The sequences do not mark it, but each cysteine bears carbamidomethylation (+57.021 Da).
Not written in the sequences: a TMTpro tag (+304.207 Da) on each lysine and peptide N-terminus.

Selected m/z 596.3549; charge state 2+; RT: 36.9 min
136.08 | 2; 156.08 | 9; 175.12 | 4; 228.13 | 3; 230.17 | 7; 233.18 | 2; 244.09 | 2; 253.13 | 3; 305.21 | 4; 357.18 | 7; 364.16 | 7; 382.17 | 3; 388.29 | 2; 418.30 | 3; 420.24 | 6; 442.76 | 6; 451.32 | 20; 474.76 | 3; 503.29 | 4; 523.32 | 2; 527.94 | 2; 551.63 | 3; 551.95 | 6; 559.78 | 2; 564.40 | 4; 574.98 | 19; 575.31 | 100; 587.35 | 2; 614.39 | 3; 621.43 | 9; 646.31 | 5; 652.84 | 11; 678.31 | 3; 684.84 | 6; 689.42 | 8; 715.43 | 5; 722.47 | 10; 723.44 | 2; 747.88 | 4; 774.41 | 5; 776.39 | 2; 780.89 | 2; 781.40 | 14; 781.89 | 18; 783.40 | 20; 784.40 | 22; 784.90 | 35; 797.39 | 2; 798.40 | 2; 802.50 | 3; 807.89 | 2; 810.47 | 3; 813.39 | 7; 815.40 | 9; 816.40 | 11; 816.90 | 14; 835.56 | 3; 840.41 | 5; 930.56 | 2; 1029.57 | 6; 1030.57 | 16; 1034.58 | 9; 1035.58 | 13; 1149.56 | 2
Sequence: LAAELQSR
Reliability: 90%
Chemical formula: C45[13C]7H91N13[15N]2O16
Precursor error: +0.7 ppm
Protein match: Diacylglycerol lipase-alpha (Dagla, Q6WQJ1)
Position in protein: 768-775
Protein's organism: Mus musculus
Assignments: y1 175.12 | y4 503.29 | y7 774.41 | b1 418.30 | b4 689.42 | b5 802.50 | b6 930.56 | p-H2O++ 587.35 | whole tag 305.21

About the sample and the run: Organism(s): Mus musculus. The sample: extract: streptavidin-enriched biotinylated proteins; fraction: fraction 5. Cleaved with trypsin. The fragments were produced by HCD.